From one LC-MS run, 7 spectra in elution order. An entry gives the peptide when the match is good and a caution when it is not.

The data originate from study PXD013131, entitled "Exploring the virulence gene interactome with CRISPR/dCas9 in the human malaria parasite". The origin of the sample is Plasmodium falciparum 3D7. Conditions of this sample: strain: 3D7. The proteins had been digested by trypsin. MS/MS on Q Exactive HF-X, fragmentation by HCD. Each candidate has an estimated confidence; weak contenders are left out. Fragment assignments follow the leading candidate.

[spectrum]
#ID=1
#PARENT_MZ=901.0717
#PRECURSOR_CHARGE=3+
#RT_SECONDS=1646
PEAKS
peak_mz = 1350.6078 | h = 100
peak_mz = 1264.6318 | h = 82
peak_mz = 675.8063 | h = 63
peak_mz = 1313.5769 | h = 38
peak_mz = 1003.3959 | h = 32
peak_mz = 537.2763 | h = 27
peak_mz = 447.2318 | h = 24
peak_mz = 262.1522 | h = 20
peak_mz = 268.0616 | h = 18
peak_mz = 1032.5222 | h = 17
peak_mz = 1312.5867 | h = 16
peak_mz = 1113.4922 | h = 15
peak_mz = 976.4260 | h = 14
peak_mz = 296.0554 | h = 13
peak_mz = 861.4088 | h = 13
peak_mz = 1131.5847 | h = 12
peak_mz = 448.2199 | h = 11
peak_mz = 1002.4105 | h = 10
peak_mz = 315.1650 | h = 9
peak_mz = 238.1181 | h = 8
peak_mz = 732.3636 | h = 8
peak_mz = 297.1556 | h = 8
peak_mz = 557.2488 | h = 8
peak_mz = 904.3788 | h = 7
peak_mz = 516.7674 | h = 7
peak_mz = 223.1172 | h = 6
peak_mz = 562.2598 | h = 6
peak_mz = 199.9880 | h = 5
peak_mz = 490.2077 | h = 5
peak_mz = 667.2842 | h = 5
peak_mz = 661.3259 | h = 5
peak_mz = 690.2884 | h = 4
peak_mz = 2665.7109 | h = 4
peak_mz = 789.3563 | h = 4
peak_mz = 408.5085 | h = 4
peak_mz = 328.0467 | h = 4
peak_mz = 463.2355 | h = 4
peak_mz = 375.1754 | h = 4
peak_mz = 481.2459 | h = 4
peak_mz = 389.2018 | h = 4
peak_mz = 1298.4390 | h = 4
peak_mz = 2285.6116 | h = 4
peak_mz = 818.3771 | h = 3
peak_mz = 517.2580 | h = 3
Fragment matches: nothing assigned
ID: no confident match

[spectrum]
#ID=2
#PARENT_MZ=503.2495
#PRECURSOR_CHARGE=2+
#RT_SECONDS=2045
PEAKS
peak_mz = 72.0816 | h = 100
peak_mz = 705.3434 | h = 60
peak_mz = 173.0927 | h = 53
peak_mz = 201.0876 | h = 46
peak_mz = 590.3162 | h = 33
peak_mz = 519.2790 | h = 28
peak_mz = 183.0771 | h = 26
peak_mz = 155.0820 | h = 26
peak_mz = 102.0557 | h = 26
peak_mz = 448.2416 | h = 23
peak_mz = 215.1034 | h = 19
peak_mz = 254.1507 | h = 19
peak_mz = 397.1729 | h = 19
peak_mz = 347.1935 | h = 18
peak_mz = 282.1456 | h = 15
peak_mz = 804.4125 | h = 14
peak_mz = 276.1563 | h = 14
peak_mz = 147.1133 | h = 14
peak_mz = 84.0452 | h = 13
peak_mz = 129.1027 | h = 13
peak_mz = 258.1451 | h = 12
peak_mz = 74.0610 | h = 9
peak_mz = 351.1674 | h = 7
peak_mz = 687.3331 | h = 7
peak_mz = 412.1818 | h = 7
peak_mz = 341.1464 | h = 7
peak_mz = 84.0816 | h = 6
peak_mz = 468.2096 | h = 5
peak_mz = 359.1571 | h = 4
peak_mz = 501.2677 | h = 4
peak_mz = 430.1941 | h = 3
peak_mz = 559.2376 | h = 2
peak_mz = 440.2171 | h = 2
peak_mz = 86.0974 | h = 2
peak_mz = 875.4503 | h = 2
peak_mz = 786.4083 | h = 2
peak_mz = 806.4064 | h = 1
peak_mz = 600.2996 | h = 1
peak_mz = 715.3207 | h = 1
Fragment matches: nothing assigned
ID: none found

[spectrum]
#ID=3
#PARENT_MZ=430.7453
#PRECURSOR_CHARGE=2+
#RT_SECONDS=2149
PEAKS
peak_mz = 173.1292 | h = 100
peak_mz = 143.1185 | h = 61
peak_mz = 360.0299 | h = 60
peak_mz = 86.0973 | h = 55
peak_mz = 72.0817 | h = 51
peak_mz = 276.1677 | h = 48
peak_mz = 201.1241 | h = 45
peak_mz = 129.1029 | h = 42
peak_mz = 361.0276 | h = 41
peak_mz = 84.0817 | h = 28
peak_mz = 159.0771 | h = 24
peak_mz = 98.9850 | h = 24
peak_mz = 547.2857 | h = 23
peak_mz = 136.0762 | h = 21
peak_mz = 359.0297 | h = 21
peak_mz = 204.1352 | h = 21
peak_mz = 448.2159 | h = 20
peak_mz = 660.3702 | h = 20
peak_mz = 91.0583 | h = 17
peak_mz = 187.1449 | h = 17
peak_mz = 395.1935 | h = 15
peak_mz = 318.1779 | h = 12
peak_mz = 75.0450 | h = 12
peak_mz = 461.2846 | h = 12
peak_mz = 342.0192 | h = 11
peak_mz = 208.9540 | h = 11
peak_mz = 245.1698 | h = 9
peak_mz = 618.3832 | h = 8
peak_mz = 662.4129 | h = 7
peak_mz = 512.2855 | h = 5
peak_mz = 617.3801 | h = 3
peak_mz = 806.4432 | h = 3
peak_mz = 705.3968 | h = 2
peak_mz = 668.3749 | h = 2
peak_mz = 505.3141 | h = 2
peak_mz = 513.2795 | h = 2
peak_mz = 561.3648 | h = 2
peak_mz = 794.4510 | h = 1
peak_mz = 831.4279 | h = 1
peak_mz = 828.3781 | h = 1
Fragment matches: 276.1677 [y2] | 448.2159 [y4] | 547.2857 [y5] | 660.3702 [y6] | 201.1241 [b2] | 173.1292 [a2] | 72.0817 [Imm-V] | 86.0973 [Imm-L/I]
ID: SLLVGDTR, 65%; else something else, 35%

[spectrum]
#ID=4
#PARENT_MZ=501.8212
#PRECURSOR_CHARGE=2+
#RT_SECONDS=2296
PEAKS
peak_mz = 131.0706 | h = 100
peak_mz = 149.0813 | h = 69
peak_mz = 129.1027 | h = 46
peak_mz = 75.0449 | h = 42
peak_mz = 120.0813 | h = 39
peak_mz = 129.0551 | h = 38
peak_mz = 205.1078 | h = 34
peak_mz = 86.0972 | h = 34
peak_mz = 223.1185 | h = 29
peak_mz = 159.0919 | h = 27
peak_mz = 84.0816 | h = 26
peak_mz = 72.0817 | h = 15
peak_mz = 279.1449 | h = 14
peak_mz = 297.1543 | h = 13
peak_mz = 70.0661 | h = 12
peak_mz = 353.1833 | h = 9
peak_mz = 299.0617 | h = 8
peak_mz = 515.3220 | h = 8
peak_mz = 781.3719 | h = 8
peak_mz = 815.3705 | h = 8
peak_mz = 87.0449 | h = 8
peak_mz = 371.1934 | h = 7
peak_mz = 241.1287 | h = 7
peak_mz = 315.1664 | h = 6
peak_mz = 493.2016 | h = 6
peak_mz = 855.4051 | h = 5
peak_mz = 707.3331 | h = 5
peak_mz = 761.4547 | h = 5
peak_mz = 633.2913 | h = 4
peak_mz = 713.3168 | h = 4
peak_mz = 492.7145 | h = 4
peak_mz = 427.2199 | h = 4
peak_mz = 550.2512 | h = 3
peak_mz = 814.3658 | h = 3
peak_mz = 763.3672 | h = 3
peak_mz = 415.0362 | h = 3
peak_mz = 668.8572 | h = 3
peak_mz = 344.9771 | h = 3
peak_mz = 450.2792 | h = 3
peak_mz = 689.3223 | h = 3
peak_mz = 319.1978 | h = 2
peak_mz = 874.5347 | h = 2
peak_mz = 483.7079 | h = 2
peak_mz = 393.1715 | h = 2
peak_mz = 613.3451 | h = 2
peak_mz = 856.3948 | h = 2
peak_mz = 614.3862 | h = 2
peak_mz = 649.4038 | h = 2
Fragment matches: 515.3220 [y5] | 614.3862 [y6] | 761.4547 [y7] | 874.5347 [y8] | 129.1027 [y1-H2O] | 70.0661 [Imm-P] | 72.0817 [Imm-V] | 84.0816 [Imm-K-NH3] | 86.0972 [Imm-L/I] | 120.0813 [Imm-F]
ID: KLFVPSAIK, 70%; else something else, 30%

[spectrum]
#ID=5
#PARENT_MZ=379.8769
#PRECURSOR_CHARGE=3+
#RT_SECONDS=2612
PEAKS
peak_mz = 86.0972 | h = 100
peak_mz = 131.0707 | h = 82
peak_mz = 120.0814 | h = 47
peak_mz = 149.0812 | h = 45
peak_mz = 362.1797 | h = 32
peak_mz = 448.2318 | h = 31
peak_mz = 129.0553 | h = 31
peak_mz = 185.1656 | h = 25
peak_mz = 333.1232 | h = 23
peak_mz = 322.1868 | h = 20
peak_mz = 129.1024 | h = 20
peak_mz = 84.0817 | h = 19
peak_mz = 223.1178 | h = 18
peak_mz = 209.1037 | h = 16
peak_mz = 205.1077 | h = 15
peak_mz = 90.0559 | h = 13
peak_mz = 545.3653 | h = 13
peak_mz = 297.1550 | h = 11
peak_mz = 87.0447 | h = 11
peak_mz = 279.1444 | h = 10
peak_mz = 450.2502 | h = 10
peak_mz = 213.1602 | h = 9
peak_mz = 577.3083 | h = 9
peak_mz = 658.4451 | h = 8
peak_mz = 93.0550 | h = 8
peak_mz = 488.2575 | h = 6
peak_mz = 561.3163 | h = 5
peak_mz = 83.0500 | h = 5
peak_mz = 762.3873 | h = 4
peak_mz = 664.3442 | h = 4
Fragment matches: 448.2318 [y3] | 561.3163 [y4] | 209.1037 [b2] | 322.1868 [b3] | 577.3083 [b6] | 488.2575 [b5-H2O] | 86.0972 [Imm-L/I]
ID: AHLPSALWSR, 80%; else something else, 20%

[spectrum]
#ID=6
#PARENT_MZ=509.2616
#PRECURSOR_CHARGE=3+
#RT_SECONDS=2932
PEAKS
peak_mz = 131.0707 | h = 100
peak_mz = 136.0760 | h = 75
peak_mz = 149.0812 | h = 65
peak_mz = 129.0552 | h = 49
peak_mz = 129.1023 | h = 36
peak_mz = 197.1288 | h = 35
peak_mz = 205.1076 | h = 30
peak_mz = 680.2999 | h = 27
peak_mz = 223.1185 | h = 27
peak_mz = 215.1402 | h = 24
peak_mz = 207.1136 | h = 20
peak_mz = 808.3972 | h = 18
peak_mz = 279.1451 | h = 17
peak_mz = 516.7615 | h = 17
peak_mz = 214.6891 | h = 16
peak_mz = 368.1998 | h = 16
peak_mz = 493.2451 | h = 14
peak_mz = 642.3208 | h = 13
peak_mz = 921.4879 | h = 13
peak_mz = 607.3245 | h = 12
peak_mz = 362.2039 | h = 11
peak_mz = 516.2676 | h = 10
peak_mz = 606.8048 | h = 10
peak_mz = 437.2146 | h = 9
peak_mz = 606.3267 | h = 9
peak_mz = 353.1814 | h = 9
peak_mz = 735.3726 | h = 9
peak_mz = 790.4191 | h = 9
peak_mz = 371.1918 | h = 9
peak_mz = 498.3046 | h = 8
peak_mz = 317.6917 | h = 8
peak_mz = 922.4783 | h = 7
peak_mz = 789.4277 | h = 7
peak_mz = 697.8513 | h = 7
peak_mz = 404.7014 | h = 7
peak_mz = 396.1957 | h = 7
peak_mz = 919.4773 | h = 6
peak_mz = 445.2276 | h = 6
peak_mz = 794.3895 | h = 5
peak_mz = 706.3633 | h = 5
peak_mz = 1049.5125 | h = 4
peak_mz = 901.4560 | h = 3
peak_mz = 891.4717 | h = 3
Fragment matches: 437.2146 [y3] | 680.2999 [y5] | 808.3972 [y6] | 404.7014 [y6²⁺] | 921.4879 [y7] | 606.8048 [y9²⁺] | 642.3208 [y10²⁺] | 516.2676 [y8-H2O²⁺] | 516.7615 [y8-NH3²⁺] | 215.1402 [a2] | 136.0760 [Imm-Y]
ID: ELAYQIKNEFDR, 80%; else something else, 20%

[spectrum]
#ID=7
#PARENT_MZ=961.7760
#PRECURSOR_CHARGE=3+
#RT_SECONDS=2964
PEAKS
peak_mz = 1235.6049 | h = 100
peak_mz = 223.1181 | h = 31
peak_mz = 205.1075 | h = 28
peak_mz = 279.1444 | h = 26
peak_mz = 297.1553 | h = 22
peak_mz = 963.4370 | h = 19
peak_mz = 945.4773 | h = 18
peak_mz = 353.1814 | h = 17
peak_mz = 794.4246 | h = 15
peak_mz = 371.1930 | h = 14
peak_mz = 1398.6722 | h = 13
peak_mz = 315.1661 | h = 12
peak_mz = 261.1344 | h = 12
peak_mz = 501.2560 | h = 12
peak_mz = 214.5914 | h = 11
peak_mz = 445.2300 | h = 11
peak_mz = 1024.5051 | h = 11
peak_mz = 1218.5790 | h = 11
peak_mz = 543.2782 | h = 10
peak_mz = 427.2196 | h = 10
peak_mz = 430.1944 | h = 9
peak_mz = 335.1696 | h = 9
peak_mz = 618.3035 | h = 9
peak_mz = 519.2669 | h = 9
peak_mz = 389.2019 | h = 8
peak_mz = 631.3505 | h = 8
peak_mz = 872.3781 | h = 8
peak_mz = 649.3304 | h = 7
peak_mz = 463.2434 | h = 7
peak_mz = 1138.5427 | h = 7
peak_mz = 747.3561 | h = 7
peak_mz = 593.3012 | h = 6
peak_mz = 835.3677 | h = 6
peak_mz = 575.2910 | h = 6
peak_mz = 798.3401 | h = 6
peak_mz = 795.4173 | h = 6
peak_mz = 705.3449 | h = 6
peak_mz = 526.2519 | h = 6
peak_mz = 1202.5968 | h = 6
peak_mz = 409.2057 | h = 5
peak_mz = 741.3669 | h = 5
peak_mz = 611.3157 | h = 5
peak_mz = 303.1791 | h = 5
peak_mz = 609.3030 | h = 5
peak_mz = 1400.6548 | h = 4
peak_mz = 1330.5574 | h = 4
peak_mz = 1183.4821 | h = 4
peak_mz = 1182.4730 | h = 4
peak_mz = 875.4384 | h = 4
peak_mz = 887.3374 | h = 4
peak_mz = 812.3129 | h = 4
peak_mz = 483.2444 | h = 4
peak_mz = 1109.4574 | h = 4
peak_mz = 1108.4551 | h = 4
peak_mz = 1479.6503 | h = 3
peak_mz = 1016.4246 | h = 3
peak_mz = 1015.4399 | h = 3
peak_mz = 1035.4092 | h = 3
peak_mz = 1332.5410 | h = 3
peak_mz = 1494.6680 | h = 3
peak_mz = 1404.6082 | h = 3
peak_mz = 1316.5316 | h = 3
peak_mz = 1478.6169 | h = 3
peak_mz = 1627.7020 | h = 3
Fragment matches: nothing assigned
ID: no peptide assigned